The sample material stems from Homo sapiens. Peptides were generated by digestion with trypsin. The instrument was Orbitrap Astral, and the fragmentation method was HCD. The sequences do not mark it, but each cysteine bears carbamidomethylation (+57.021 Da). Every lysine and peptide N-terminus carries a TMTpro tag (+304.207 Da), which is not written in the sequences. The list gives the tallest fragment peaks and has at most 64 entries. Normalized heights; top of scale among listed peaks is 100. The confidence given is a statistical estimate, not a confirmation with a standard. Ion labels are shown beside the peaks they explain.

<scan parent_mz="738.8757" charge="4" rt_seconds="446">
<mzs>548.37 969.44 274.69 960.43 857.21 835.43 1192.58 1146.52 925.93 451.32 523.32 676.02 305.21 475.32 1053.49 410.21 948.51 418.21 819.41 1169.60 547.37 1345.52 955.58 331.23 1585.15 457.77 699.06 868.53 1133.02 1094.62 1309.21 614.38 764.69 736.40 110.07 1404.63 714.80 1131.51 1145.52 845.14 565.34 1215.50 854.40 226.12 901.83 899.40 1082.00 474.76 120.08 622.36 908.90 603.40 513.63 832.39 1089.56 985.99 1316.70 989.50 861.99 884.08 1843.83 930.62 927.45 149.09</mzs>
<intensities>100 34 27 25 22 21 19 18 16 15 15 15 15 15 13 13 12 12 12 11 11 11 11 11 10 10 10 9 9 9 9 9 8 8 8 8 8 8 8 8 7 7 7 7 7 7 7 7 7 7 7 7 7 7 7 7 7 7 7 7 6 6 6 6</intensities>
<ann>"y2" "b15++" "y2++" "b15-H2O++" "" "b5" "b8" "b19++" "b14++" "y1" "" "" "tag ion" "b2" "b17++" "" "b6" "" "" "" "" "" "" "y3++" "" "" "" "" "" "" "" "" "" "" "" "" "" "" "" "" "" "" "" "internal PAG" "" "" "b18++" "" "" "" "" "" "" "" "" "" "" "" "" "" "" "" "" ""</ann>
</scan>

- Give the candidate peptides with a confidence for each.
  {"GICEALEDSDGRQDSPAGELPK": 0.99}